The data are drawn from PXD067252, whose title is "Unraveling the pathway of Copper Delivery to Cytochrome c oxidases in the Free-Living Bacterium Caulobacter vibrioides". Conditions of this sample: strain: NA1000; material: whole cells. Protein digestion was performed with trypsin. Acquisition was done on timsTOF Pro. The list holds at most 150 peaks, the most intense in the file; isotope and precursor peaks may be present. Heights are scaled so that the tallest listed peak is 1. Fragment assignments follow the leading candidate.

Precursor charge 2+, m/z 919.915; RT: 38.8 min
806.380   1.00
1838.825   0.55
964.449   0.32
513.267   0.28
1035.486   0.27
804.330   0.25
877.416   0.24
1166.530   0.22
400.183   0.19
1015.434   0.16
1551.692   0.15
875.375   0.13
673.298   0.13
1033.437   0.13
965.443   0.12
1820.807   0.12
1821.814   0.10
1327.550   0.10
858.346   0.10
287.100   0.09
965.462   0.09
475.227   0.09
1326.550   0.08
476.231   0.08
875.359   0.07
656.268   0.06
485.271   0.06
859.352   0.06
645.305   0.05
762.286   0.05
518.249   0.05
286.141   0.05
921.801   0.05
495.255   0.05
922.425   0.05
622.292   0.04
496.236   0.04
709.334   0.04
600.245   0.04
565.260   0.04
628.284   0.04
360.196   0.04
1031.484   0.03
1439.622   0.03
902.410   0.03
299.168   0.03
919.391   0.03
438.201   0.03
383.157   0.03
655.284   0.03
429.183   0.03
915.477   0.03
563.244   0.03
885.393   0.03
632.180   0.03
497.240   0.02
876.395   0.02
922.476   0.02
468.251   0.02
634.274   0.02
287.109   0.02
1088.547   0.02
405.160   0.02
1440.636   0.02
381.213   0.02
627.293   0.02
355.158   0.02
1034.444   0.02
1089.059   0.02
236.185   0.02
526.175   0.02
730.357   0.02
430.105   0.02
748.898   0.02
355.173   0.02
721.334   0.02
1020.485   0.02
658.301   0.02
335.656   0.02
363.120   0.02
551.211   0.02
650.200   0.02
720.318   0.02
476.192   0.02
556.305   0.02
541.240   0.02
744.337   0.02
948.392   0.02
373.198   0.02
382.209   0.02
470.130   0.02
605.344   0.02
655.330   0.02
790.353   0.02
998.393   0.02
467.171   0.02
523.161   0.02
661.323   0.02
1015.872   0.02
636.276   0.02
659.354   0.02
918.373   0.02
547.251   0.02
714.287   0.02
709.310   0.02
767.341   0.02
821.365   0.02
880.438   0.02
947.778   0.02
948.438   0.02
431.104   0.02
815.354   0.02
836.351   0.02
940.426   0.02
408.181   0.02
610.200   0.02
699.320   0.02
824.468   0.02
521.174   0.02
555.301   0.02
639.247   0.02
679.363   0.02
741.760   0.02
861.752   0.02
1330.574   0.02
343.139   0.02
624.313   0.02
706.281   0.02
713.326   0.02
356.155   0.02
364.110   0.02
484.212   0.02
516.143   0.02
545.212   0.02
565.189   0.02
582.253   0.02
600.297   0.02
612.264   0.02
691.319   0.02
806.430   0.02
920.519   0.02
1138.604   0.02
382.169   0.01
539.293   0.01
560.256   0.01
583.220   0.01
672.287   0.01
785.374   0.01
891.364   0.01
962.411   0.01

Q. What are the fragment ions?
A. y3 +ANR at 360.20, y4 +D at 475.23, y5 +F at 622.29, y6 +S at 709.33, y7 +P at 806.38, y8 +A at 877.42, y9 +S at 964.45, y10 +A at 1035.49, y10(2+) at 518.25, y11 +M at 1166.53, y12 +C[Carbamidomethyl] at 1326.55, y13 +L at 1439.62, y13(2+) at 720.32, b3 +NGD at 287.10, b4 +L at 400.18, b5 +L at 513.27, b6 +C[Carbamidomethyl] at 673.30, b7 +M at 804.33, b8 +A at 875.38, b9 +S at 962.41, b10 +A at 1033.44, y6-H2O at 691.32, b4-H2O at 382.17, b4-NH3 at 383.16, b5-H2O at 495.26, b5-NH3 at 496.24, b6-H2O at 655.28, b6-NH3 at 656.27, b8-NH3 at 858.35, b10-H2O at 1015.43, a5 at 485.27, a6 at 645.31, precursor at 1838.83, internal GDL at 286.14, internal LC[Carbamidomethyl]M at 405.16, b5-NH3 13C at 497.24, b8-NH3 13C at 859.35, b10 13C at 1034.44, y12 13C at 1327.55, y13 13C at 1440.64

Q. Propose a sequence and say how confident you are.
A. NGDLLC[Carbamidomethyl]MASAPSFDANR
Match probability: 0.99

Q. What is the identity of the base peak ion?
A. The signal at m/z 806.380 is annotated y7: the last 7 residues (PSFDANR), charge 1+.

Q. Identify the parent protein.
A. Cell elongation specific D,D-transpeptidase (CCNA_01615, A0A0H3C8J0), residues 286 to 302.

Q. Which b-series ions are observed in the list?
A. b3, b4, b5, b6, b7, b8, b9 and b10.

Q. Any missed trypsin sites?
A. There are none.